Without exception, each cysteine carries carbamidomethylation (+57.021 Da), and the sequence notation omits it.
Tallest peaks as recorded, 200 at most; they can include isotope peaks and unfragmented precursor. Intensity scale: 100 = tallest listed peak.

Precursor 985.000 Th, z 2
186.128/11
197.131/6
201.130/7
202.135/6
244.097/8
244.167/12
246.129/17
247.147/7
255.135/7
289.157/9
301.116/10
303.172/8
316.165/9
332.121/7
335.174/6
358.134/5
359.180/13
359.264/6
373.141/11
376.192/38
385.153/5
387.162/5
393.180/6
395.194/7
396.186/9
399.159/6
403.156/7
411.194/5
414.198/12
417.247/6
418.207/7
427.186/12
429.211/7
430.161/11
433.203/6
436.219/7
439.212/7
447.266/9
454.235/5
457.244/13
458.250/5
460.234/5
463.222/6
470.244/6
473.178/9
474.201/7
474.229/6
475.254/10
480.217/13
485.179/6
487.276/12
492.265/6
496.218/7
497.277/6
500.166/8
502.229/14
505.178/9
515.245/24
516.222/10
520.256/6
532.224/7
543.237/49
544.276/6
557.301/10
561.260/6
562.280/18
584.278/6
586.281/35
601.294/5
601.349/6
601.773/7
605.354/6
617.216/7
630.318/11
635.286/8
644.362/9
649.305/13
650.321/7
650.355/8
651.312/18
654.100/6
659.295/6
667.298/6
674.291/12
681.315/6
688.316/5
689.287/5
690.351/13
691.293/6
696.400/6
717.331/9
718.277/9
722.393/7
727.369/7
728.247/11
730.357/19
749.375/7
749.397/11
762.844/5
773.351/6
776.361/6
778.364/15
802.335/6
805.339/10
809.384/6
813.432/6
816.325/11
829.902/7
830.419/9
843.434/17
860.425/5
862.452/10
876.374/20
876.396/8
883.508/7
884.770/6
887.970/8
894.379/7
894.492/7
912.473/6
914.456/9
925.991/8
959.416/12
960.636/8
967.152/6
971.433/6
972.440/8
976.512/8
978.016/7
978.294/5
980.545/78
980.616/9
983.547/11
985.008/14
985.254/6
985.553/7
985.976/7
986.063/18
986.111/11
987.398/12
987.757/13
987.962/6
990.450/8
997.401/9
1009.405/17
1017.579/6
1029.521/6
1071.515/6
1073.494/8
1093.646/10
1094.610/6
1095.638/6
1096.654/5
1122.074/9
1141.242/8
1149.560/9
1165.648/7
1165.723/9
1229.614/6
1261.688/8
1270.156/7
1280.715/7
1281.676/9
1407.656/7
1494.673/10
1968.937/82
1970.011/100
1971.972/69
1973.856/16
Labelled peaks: 457.244 = y3 +FYK | 586.281 = y4 +E | 883.508 = y7 +ALL | 980.545 = y8 +P | 1093.646 = y9 +L | 414.198 = b4 | 543.237 = b5 +E | 805.339 = b7 +FD | 876.374 = b8 +A | 1261.688 = y11-H2O | 396.186 = b4-H2O | 971.433 = b9-H2O | 972.440 = b9-NH3 | 515.245 = a5 | 985.008 = precursor^2 | 458.250 = y3+i
First choice: IGDQEFDALPALLEFYK (99%)
Mods: none | Formula: C93H137N19O28 | Theoretical neutral mass: 1967.9880 Da | Bond coverage: 8 of 16 | Order taken from the database: I1-Q4, F6-D7, A11-L13, F15-K17

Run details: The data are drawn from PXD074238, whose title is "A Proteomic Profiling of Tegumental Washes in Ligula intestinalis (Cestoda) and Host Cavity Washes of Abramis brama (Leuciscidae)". Sample details: extract: PBS wash with protease inhibitors. Digestion of the proteins employed trypsin. The instrument was timsTOF Pro.